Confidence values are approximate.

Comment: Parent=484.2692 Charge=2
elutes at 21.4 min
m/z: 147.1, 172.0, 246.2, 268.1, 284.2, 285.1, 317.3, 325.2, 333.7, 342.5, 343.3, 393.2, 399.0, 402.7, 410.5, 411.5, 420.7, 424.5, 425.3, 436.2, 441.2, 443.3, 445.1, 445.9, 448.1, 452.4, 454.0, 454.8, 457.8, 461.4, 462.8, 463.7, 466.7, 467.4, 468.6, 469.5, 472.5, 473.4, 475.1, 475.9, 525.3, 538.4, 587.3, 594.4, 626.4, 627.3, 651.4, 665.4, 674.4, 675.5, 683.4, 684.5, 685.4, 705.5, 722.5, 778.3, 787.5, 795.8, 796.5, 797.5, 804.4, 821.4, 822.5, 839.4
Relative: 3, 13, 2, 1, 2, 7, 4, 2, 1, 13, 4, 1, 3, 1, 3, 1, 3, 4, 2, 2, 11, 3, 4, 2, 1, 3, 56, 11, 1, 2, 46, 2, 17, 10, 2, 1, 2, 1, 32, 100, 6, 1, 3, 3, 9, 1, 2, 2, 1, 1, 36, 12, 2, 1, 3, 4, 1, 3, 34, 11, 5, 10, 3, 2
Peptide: (carb)-QLGTAHAVK (prob. 85%)
Theoretical neutral mass: 966.5247 Da; Mass error: -0.9 ppm; Intensity explained: 38%; Bond coverage: 7 of 8; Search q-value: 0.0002; Taxon: Bacillus subtilis
What each peak is: 147.1 -> y(1), 172.0 -> b(1), 285.1 -> b(2), 317.3 -> y(3), 325.2 -> b(3)-NH3, 342.5 -> y(7) 2+, 443.3 -> b(4), 475.1 -> p-H2O 2+, 525.3 -> y(5), 626.4 -> y(6), 627.3 -> y(6) 13C, 683.4 -> y(7), 684.5 -> y(7) 13C, 722.5 -> b(7), 796.5 -> y(8), 797.5 -> y(8) 13C, 804.4 -> b(8)-NH3, 821.4 -> b(8), 822.5 -> b(8) 13C

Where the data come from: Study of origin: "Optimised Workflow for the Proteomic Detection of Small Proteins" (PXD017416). This one is from Bacillus subtilis subsp. subtilis str. 168. The proteins underwent trypsin digestion. Dissociation method: CID. MS2 resolution: low (0.5 m/z tolerance).